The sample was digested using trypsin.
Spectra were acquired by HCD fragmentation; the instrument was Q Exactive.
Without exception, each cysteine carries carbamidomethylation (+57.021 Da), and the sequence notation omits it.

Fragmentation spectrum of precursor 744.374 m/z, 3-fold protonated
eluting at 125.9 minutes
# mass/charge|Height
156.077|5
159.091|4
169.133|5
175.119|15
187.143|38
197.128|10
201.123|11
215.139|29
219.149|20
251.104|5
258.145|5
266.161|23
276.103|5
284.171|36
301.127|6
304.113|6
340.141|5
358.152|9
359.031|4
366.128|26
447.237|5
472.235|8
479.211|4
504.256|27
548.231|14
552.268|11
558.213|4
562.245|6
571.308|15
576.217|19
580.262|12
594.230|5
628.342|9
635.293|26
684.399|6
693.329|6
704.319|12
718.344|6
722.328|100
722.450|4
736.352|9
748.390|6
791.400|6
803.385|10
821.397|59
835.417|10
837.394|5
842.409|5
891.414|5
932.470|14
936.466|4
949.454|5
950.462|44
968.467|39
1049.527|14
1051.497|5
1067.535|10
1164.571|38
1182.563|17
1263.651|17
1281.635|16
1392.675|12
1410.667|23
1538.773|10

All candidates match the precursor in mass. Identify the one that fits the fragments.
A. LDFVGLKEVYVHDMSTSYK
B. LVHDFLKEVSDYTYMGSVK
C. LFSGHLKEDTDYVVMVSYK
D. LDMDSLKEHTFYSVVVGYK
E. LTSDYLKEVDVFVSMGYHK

LTSDYLKEVDVFVSMGYHK, labeled E.

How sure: firm, 99%
Labelled peaks:
| m/z | ion |
|---|---|
| 284.171 | y2 |
| 447.237 | y3 |
| 504.256 | y4 |
| 635.293 | y5 |
| 722.328 | y6 |
| 821.397 | y7 |
| 968.467 | y8 |
| 1067.535 | y9 |
| 1182.563 | y10 |
| 1281.635 | y11 |
| 1410.667 | y12 |
| 1538.773 | y13 |
| 215.139 | b2 |
| 580.262 | b5 |
| 1164.571 | b10 |
| 1263.651 | b11 |
| 266.161 | y2-18 |
| 704.319 | y6-18 |
| 803.385 | y7-18 |
| 950.462 | y8-18 |
| 1049.527 | y9-18 |
| 1392.675 | y12-18 |
| 197.128 | b2-18 |
| 562.245 | b5-18 |
| 932.470 | b8-18 |
| 187.143 | a2 |
| 552.268 | a5 |
| 258.145 | internal-KE |
| 276.103 | internal-SMG |
| 301.127 | internal-YH |
| 304.113 | internal-TSD |
| 358.152 | internal-GYH |
| 366.128 | internal-SDY |
| 479.211 | internal-SDYL |